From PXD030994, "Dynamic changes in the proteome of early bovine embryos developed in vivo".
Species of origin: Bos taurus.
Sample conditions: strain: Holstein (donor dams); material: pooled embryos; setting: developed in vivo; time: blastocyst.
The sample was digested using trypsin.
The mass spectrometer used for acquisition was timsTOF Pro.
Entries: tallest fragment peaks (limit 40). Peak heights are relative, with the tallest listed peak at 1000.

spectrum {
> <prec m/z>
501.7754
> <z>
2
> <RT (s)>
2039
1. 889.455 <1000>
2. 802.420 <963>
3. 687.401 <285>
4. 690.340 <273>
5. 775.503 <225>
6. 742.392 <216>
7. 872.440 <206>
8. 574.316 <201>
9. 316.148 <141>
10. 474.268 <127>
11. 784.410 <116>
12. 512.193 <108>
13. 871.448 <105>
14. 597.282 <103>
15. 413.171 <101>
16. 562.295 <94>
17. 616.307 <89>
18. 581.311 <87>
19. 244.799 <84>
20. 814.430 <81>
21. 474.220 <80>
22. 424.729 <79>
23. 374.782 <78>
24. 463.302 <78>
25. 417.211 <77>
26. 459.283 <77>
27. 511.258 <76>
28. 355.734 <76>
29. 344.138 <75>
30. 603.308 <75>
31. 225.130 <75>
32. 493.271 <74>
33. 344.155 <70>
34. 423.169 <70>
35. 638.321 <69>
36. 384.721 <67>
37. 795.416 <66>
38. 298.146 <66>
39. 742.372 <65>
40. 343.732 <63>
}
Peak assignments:
- 459.283: y4
- 574.316: y5
- 687.401: y6
- 802.420: y7
- 889.455: y8
- 316.148: b3
- 784.410: y7-H2O
- 871.448: y8-H2O
- 872.440: y8-NH3
- 597.282: b6-H2O
Peptide: LSDLDALQK
Estimated probability: 0.99
Not ruled out: nothing close
Formula: C43H75N11O16
Calculated monoisotopic mass: 1001.5393 Da
Mass error: -3.1 ppm
Explained intensity: 53%
Bonds covered: 5 of 8
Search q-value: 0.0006
Source protein: CAP-Gly domain containing linker protein 1 (CLIP1, A0A3Q1MMB2)
Position in protein: 762-770
Neutral mass: 1001.536 Da